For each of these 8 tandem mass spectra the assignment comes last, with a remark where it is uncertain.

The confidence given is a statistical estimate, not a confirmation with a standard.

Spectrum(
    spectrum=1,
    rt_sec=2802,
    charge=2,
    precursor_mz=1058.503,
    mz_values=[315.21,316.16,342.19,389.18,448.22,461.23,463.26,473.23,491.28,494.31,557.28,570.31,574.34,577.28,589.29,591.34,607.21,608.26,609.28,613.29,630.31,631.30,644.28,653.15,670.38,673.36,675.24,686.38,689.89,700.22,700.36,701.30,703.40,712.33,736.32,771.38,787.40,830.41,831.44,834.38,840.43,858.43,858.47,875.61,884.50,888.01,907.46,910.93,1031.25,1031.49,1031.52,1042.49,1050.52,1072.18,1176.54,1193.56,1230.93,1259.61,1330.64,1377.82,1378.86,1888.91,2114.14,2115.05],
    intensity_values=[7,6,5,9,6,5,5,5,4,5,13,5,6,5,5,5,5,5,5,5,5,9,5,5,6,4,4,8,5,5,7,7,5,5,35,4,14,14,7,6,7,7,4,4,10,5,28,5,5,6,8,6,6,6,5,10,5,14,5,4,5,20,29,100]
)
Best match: INPIMMSAGELESGNAGEPAK
Conf.: 0.85
Formula: C88H146N24O32S2
Ion assignments:
y19: 1888.91
b7: 787.40
y9: 830.41
b6: 700.36
b8: 858.43
b8-18: 840.43
y3: 315.21

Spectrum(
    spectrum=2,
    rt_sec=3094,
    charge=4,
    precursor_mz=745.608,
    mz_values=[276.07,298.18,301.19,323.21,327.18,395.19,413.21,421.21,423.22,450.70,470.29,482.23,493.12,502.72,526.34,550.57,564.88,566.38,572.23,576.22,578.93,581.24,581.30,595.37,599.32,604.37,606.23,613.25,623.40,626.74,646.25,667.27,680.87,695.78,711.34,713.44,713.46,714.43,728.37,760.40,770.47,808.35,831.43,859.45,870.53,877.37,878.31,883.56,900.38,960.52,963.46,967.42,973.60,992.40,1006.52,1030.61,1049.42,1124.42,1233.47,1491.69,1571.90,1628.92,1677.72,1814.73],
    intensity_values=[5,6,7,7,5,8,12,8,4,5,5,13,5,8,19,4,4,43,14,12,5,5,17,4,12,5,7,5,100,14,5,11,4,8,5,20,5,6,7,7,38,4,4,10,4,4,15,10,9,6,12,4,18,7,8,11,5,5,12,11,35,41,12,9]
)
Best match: DC[Carbamidomethyl]GC[Carbamidomethyl]KPC[Carbamidomethyl]IC[Carbamidomethyl]TVPEVSSVFIFPPKPK[Carbamidomethyl]
Conf.: 0.25
Also possible: DC[Carbamidomethyl]GC[Carbamidomethyl]KPC[Carbamidomethyl]IC[Carbamidomethyl]TVPEVSSVFIFPPK[Carbamidomethyl]PK, 0.10
Ion assignments (top candidate):
y5: 623.40
y14: 1628.92
y6: 770.47
y4: 526.34
b7: 878.31
b10^2: 626.74
b9^2: 576.22
int(PEVS): 413.21
int(PEVSSV): 599.32
b11-18^2: 667.27
y8: 1030.61
y7: 883.56
int(SSVF): 421.21
int(PPK): 323.21
y2: 301.19
int(TVP): 298.18
b2: 276.07
b4: 493.12

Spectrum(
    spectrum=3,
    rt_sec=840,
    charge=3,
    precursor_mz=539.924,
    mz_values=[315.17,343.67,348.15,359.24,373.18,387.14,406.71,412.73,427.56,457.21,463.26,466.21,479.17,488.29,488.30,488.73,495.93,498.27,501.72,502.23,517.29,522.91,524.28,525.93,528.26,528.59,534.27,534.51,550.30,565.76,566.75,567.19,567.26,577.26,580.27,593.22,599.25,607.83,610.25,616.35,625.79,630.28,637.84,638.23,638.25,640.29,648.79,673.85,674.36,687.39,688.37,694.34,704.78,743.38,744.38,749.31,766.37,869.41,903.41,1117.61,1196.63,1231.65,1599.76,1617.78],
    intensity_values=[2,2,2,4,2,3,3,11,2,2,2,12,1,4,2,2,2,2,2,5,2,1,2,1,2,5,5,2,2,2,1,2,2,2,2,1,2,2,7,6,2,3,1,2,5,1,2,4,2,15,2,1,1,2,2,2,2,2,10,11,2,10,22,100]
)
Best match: C[Pyro-carbamidomethyl]KDNHGVHAQEALR
Conf.: 0.75
Ion assignments:
precursor: 1617.78
y6: 687.39
b8^2: 466.21
y10: 1117.61
y7^2: 412.73
y11: 1231.65
a5: 610.25
y5: 616.35
y12^2: 673.85
y3: 359.24
y4: 488.29
b11^2: 630.28
b3: 387.14
b9^2: 501.72
b8-18^2: 457.21
b5: 638.23
b10^2: 565.76
y10-18^2: 550.30

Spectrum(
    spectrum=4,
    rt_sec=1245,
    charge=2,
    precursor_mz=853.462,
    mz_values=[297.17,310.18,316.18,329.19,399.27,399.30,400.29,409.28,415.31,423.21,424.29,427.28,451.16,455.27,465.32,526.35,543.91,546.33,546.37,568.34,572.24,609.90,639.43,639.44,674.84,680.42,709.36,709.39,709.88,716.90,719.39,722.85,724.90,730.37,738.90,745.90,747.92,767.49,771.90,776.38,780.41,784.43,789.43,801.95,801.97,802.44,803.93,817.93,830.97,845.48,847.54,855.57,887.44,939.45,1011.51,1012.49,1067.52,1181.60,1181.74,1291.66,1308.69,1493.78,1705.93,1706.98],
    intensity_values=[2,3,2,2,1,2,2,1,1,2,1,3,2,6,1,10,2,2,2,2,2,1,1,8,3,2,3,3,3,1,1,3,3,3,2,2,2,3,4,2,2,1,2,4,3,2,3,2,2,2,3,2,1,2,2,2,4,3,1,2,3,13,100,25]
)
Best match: VLK[Carbamidomethyl]QIGAYDDAEKAK
Conf.: 0.40
Ion assignments:
precursor: 1705.93
y13: 1493.78
b4: 526.35
y10: 1067.52
b14-17^2: 771.90
y14^2: 803.93
b7: 767.49
y5: 546.33
y7: 776.38
b14^2: 780.41
y12-17: 1291.66
y8: 939.45
b5: 639.43

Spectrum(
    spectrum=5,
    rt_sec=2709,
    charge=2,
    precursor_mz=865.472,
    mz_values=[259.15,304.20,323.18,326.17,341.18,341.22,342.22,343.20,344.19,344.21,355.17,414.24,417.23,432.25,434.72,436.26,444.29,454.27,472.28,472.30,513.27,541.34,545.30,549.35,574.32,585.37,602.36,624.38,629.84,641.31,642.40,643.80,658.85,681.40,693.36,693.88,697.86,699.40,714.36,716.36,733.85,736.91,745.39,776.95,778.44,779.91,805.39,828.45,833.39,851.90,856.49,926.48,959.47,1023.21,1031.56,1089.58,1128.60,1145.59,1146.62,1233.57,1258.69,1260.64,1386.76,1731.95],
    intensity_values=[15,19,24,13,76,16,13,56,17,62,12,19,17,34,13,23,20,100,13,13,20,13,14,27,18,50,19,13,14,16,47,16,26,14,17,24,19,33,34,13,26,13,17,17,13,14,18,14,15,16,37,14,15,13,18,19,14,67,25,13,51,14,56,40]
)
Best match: GVTTIIGGGDSVAAVEKVG
Conf.: 0.90
Formula: C74H128N20O27
Ion assignments:
b5-18: 454.27
b4-18: 341.18
y13: 1145.59
y14: 1258.69
b6: 585.37
precursor-18^2: 856.49
y4: 432.25
b8: 699.40
y4-18: 414.24
y6: 602.36
y11: 1031.56
int(IIGG): 341.22
y18-17^2: 828.45
y14^2: 629.84
b8-18: 681.40
b13: 1128.60
y16^2: 736.91
b5: 472.28
b7-18: 624.38
b17^2: 778.44

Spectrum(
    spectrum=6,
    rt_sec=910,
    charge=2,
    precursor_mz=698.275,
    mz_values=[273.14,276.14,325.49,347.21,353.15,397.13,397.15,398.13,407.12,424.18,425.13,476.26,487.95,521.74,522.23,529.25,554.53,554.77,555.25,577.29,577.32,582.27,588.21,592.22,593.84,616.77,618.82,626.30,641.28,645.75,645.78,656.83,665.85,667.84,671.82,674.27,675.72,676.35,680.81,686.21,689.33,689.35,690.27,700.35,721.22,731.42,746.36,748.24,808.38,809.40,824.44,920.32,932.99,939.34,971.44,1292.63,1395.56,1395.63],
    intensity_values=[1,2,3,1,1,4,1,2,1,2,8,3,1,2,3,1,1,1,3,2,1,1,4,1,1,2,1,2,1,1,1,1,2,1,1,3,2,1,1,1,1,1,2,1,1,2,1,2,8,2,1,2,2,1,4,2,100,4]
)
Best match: C[Pyro-carbamidomethyl]GSHYC[Carbamidomethyl]ATEATR
Conf.: 0.35
Ion assignments:
precursor: 1395.56
b4: 425.13
y7: 808.38
b5: 588.21
a4: 397.13
y8: 971.44
y4: 476.26
b6: 748.24
y5: 577.29
b8: 920.32
b4-18: 407.12
y3: 347.21

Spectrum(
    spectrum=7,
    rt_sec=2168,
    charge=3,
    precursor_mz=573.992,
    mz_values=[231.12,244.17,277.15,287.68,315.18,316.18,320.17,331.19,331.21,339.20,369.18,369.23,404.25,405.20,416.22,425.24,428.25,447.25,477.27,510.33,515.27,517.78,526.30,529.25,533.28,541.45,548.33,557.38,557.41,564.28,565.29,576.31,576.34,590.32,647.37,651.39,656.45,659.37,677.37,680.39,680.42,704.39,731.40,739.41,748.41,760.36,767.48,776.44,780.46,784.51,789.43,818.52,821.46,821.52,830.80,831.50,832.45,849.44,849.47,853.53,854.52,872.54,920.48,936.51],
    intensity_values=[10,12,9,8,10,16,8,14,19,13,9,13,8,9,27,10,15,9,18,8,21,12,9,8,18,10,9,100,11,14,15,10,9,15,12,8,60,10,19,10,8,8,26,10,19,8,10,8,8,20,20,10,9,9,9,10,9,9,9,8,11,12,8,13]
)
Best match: [Carbamidomethyl]-TGGKYLATSQVLLSPK
Conf.: 0.40
Also possible: TGGK[Carbamidomethyl]YLATSQVLLSPK, 0.25
Ion assignments (top candidate):
y5: 557.38
y6: 656.45
b8-18^2: 416.22
y7: 784.51
b6: 677.37
b7: 748.41
b5: 564.28
y3: 331.19
b9: 936.51
y2: 244.17
y8-17: 854.52
b6-18: 659.37
y7-17: 767.48
b8^2: 425.24
a8: 821.46
b8: 849.44
y12-18^2: 651.39
y8-18: 853.53

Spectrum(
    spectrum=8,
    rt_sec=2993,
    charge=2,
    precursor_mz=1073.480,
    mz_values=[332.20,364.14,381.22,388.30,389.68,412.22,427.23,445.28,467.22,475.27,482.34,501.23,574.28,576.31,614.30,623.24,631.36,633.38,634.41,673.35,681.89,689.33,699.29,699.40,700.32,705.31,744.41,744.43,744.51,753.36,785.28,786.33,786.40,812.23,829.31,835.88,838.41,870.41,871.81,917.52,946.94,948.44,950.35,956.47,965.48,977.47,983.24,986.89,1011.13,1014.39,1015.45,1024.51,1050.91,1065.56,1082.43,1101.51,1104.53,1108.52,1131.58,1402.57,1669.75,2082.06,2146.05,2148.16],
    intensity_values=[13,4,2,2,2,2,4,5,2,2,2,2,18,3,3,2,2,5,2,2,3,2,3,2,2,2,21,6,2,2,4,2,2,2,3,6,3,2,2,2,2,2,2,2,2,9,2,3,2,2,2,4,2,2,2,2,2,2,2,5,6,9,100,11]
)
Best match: LFALNGQPNEEDEDPLESE
Conf.: 0.85
Formula: C91H136N22O38
Ion assignments:
b7: 744.41
y5: 574.28
b3: 332.20
b15: 1669.75
y12: 1402.57
y3: 364.14

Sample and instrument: The sample originates from Arabidopsis thaliana. The study seeks proteins that interact with the kinase BSK1 in Arabidopsis. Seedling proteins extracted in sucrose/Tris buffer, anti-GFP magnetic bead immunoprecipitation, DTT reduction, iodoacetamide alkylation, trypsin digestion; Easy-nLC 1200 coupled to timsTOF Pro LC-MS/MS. enzyme=trypsin. MS/MS on timsTOF Pro, fragmentation by CID.